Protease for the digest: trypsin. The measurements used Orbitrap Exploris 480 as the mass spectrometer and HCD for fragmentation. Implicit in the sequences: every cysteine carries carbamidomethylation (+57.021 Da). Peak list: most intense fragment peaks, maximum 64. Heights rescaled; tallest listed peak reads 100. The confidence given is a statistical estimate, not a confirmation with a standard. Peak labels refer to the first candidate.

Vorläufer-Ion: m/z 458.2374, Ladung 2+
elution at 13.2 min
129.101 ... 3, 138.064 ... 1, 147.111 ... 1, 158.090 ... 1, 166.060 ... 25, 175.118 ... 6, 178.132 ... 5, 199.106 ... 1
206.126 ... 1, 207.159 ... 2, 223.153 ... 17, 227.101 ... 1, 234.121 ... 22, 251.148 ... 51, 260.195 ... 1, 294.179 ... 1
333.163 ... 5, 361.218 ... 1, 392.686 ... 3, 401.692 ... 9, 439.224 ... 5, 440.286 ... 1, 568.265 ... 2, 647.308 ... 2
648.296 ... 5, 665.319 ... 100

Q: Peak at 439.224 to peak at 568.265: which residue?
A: Difference 129.041, in line with glutamate (E) (residue mass 129.043).

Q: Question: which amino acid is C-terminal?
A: That is arginine (R).

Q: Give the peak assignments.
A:
- 175.118: y(1)
- 439.224: y(3)
- 568.265: y(4)
- 665.319: y(5)
- 333.163: y(5)++
- 401.692: y(6)++
- 251.148: b(2)
- 158.090: y(1)-NH3
- 647.308: y(5)-H2O
- 648.296: y(5)-NH3
- 392.686: y(6)-H2O++
- 223.153: a(2)
- 199.106: int. PE-CO
- 227.101: int. PE

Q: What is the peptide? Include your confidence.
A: LHPETYR [98%]

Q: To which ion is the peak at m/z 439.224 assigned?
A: The signal at m/z 439.224 corresponds to y(3), namely the last 3 residues (TYR), charge 1+.